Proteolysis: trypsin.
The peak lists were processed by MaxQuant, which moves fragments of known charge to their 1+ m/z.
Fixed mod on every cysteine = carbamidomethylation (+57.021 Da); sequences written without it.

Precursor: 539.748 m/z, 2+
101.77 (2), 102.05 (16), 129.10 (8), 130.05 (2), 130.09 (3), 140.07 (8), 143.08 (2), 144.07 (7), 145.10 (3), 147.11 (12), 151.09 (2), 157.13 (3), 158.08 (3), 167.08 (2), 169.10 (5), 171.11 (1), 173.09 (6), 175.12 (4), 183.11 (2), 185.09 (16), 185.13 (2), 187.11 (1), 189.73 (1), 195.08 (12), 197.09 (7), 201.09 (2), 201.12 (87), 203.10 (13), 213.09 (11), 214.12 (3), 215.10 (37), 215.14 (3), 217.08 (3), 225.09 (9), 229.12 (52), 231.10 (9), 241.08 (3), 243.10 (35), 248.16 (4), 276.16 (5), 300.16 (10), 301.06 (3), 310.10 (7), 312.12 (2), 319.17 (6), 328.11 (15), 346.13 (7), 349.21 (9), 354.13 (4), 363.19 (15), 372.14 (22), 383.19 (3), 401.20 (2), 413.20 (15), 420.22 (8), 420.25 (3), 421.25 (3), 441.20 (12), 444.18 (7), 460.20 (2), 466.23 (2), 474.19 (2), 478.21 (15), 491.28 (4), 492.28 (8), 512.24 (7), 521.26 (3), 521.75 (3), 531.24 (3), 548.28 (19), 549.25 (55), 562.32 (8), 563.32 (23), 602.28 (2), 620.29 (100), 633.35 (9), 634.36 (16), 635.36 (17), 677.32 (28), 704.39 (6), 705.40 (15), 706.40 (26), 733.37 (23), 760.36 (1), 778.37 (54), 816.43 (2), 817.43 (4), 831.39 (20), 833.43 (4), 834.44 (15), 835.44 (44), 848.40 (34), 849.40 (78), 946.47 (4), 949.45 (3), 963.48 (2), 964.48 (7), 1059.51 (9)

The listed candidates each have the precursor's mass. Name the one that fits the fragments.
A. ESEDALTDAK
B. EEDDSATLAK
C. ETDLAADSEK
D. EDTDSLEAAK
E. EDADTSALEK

Select C (ETDLAADSEK). In terms of matched b and y ions, the counts are 5 for A, 2 for B, 11 for C, 4 for D and 3 for E.

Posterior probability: 99%
Identified fragments:
y1	147.11
y2	276.16
y3	363.19
y4	478.21
y5	549.25
y6	620.29
y7	733.37
y8	848.40
y9	949.45
b2	231.10
b3	346.13
y1-H2O	129.10
y1-NH3	130.09
y4-H2O	460.20
y6-H2O	602.28
b2-H2O	213.09
b3-H2O	328.11
b4-H2O	441.20
b5-H2O	512.24
a1	102.05
a2	203.10
internal DLA	300.16
internal TDLA	401.20